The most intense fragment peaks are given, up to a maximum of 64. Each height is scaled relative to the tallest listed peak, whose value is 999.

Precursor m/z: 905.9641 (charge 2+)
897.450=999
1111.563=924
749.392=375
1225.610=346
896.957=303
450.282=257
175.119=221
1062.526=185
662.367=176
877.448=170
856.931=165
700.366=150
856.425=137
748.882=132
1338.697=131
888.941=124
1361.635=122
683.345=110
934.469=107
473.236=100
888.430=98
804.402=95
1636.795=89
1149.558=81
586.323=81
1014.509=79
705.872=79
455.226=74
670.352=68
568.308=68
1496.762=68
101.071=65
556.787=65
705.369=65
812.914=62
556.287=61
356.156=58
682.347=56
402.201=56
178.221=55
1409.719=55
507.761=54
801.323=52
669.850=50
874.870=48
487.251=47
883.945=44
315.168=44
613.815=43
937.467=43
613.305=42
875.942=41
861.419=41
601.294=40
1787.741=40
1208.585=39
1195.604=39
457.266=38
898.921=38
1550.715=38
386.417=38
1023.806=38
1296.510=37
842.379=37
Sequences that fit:
1. VSQSALNPHQSPDFKR (0.99)
Molecular formula: C78H123N25O25 | Precursor error: +0.8 ppm | Matched intensity: 86% | Bond coverage: 13 of 15
What each peak is:
101.071 → imm Q
175.119 → y1
315.168 → b3
402.201 → b4
450.282 → y3
455.226 → b5-H2O
473.236 → b5
507.761 → y8++
556.287 → y9++
556.787 → y9++ iso1
568.308 → b6-H2O
586.323 → b6
613.305 → y10++
662.367 → y5
669.850 → y11++
670.352 → y11++ iso1
682.347 → b7-H2O
683.345 → b7-NH3
700.366 → b7
705.369 → y12++
705.872 → y12++ iso1
748.882 → y13++
749.392 → y6
804.402 → y14-NH3++
812.914 → y14++
856.425 → y15++
856.931 → y15++ iso1
877.448 → y7
896.957 → precursor-H2O++
897.450 → precursor-NH3++
934.469 → b9
1014.509 → y8
1062.526 → b10
1111.563 → y9
1149.558 → b11
1208.585 → y10-NH3
1225.610 → y10
1338.697 → y11
1361.635 → b13
1409.719 → y12
1496.762 → y13
1636.795 → b15

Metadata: Experimental condition: run type: standard. The spectra were recorded with HCD fragmentation. Sample: chemically synthesised peptides.